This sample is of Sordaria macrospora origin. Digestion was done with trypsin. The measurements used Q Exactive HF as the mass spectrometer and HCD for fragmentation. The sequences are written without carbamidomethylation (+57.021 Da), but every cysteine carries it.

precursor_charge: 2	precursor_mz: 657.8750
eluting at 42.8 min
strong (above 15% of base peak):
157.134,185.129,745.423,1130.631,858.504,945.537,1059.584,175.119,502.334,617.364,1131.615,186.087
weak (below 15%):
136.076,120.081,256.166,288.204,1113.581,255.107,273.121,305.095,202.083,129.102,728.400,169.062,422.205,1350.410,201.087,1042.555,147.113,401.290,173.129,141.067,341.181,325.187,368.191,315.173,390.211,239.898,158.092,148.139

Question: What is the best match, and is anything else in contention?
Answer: ALANSLQDTLIR (firm)

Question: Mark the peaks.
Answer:
m/z 157.134: a2
m/z 158.092: y1-NH3
m/z 175.119: y1
m/z 185.129: b2
m/z 186.087: AN internal
m/z 202.083: NS internal
m/z 255.107: ANS-H2O internal
m/z 256.166: b3
m/z 273.121: ANS internal
m/z 288.204: y2
m/z 401.290: y3
m/z 502.334: y4
m/z 617.364: y5
m/z 728.400: y6-NH3
m/z 745.423: y6
m/z 858.504: y7
m/z 945.537: y8
m/z 1042.555: y9-NH3
m/z 1059.584: y9
m/z 1113.581: y10-NH3
m/z 1130.631: y10

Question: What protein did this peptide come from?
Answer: Valine--tRNA ligase, mitochondrial (SMACR_05409, A0A8S8ZMW2), residues 183 to 194.

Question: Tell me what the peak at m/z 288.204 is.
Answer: What appears at m/z 288.204 is y2, namely the last 2 residues (IR), charge 1+.

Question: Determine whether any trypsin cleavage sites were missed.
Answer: Missed sites: 0.